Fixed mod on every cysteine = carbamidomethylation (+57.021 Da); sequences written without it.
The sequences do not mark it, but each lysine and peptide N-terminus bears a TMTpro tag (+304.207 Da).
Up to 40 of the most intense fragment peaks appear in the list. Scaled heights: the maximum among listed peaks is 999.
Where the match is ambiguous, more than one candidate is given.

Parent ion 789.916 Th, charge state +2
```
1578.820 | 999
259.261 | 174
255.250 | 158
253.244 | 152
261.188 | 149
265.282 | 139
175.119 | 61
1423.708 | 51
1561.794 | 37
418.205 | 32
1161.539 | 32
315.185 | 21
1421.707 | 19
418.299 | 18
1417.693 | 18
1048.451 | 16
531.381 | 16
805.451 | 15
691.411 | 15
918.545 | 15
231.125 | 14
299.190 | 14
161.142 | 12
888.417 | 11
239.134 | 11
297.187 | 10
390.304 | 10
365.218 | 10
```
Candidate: IICNLQDNER (prob. 0.90)
Mods: only the fixed ones | Share of listed intensity explained: 56% | Cleavages seen: 7 of 9 | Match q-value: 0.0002
Fragment ions:
y1: 175.119
a1: 390.304
y3: 418.205
b1: 418.299
b2: 531.381
b3: 691.411
b4: 805.451
y7: 888.417
b5: 918.545
y8: 1048.451
y9: 1161.539
p: 1578.820

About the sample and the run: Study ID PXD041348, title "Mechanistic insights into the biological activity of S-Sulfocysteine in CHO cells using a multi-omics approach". The sample was prepared from Cricetulus griseus. Experimental condition: run type: fraction series; strain: CHO-K1 GS; material: cells; extract: tryptic peptides, high pH reversed-phase fraction; fraction: fraction 2. Proteins were digested with trypsin. Analysis was carried out on timsTOF Pro.